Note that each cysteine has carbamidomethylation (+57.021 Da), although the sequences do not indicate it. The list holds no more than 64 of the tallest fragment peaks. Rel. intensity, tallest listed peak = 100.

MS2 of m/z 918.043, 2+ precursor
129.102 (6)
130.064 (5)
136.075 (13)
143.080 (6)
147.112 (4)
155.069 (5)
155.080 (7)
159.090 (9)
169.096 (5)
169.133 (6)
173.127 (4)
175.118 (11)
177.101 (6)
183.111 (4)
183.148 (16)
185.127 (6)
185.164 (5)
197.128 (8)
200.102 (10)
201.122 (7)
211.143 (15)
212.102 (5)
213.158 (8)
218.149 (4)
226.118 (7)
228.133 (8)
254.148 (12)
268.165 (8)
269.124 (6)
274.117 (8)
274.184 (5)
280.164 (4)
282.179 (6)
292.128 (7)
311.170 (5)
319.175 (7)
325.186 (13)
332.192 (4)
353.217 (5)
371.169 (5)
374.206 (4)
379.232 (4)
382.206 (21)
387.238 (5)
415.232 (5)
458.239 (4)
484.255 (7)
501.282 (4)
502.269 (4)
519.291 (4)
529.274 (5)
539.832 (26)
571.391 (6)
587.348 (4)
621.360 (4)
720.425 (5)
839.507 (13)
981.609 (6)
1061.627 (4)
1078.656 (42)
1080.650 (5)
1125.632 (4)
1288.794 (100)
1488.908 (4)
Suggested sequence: AAGFSLPLPPALELVIAR
Reliability: 90%
Chemical formula: C87H143N21O22; Monoisotopic mass: 1834.0717 Da
Fragment assignments:
b2: 143.080
y1: 175.118
b3: 200.102
internal-GFS-H2O: 274.117
internal-PAL: 282.179
internal-GFS: 292.128
internal-LPPA: 379.232
b6-H2O: 529.274
y10(2+): 539.832
y5: 571.391
internal-PPALEL: 621.360
y9: 981.609
y10-NH3: 1061.627
y10: 1078.656
y12: 1288.794
y14: 1488.908

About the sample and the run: Sample source (organism): Nitrospira moscoviensis. Enzymatic digestion was performed using trypsin. Mass spectrometer used: Q Exactive.